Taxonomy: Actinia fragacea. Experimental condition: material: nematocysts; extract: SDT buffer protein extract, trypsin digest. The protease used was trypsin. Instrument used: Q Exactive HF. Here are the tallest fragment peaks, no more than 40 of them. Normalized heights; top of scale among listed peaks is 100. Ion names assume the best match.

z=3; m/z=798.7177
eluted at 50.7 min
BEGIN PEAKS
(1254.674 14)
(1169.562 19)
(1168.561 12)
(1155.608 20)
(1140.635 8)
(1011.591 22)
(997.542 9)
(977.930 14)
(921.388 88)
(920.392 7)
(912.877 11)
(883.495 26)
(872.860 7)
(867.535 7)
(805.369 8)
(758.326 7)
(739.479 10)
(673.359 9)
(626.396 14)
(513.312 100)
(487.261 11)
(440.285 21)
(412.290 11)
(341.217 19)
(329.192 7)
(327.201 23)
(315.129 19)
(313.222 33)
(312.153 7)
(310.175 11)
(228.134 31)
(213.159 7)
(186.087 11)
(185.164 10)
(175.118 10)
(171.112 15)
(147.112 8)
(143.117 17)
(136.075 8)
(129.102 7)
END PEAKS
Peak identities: 147.112 = y1, 310.175 = y2, 805.369 = y7, 920.392 = y8, 758.326 = y13^2, 872.860 = y15^2, 921.388 = y16^2, 977.930 = y17^2, 171.112 = b2, 228.134 = b3, 341.217 = b4, 440.285 = b5, 129.102 = y1-18, 912.877 = y16-17^2, 143.117 = a2, 313.222 = a4, 412.290 = a5, 327.201 = internal GGIV, 136.075 = imm Y
Peptide: LGGIVIPNDGQC(cam)HLDSSGTYYK
Confidence: near certain, 99%
Other candidates: n/a
Mass error: -0.4 ppm
Intensity explained: 50%
Source protein: Integrin beta (LOC116295643, A0A6P8I3A9)
Position in protein: 269-290
Observed mass: 2393.131 Da
Residues the ladder does not order: L1-G2, N8-D9, G10-L14, S16-Y20
Probable co-eluting peptide: EVTLGTNPISVSAPGR [z=2] - 175.118 = y1, 329.192 = y3, 487.261 = y5, 673.359 = y7, 883.495 = y9, 997.542 = y10, 1155.608 = y12